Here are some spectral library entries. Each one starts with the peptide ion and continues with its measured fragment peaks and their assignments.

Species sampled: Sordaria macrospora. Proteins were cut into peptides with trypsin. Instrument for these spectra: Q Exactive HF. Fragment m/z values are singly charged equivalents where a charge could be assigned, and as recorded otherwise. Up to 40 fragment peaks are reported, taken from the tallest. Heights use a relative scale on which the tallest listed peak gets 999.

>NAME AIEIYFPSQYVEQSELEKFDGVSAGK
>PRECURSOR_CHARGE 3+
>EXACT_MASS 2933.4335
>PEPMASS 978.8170
2199.056; 999
314.171; 440 = b3
1099.538; 376 = y20(2+)
2508.192; 330 = y22
1173.570; 294
1623.783; 211 = y15
2346.100; 187
2180.052; 148 = y20-H2O
427.256; 145 = b4
518.293; 139 = y6
1366.680; 137 = y13
362.203; 133 = y4
1173.084; 121
1722.853; 118 = y16
2101.000; 117 = y19
477.232; 93
243.134; 83 = internal IE
1494.746; 82 = y14
1885.921; 78 = y17
908.487; 76 = y9
2198.057; 76 = y20
780.389; 74 = y8
2621.279; 66 = y23
476.214; 63 = internal PSQY
313.150; 62 = internal PSQ
633.322; 62 = y7
215.139; 61 = internal IE-CO
624.301; 57
575.282; 54 = internal PSQYV
1680.775; 51
704.329; 50 = internal PSQYVE
406.197; 50 = internal EIY
388.184; 49 = internal EIY-H2O
2013.978; 48 = y18
1477.710; 44 = y14-NH3
2198.017; 43
2510.164; 42
1605.760; 42
590.321; 41 = b5
295.140; 40 = internal PSQ-H2O
Match confidence: 99%

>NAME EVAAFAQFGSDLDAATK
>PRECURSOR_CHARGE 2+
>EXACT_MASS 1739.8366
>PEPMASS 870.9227
588.311; 999
877.427; 541 = y9
1223.592; 511 = y12
1024.495; 471 = y10
282.145; 271 = b3-H2O
1370.656; 267 = y13
1135.530; 248 = y11-NH3
300.156; 247 = b3
201.124; 231 = a2
353.182; 209 = b4-H2O
229.119; 201 = b2
232.141; 184
1152.549; 174 = y11
854.403; 173
390.236; 169 = y4
371.194; 157 = b4
120.081; 141 = immonium F
618.351; 120 = y6
853.413; 117
290.151; 117 = internal AAF
136.076; 106
505.264; 98 = y5
703.338; 98
820.404; 96 = y8
691.385; 93
1134.541; 90 = y11-H2O
183.114; 84
811.392; 82
500.252; 78 = b5-H2O
248.163; 70 = y2
1441.677; 69
1360.640; 68
347.172; 65 = internal FAQ
325.189; 64
219.114; 64 = internal AF
1006.488; 64 = y10-H2O
518.262; 62 = b5
361.188; 60 = internal AAFA
319.199; 60 = y3
1205.566; 60 = y12-H2O
Match confidence: 99%

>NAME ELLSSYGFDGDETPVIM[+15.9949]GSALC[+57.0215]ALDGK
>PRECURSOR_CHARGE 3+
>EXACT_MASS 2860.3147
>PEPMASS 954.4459
991.488; 999 = y10
1447.729; 973 = y14
1138.521; 665 = y11
1251.605; 523 = y12
1907.981; 384
663.314; 339 = y6
928.449; 303
1074.526; 284 = y11-CH4SO
776.400; 260 = y7
1396.593; 250 = b13-H2O
1383.725; 248 = y14-CH4SO
319.162; 220 = y3
243.134; 211 = b2
197.129; 206 = internal PV
1414.603; 204 = b13
847.436; 200 = y8
1187.609; 199 = y12-CH4SO
215.139; 161 = a2
503.284; 149 = y5
878.441; 146
934.469; 142 = y9
204.134; 130 = y2
457.248; 112 = internal PVIM[+15.9949]
310.212; 104 = internal PVI
432.247; 96 = y4
338.206; 86 = b3-H2O
1313.549; 80 = b12
356.219; 75 = b3
1350.643; 71
512.273; 68 = b5-H2O
675.337; 67 = b6-H2O
1610.704; 62
732.355; 60 = b7-H2O
1184.521; 58 = b11
1378.572; 58
261.126; 56 = internal IM[+15.9949]
935.446; 56
494.259; 54
1142.542; 54
897.436; 53 = b8
Match confidence: 99%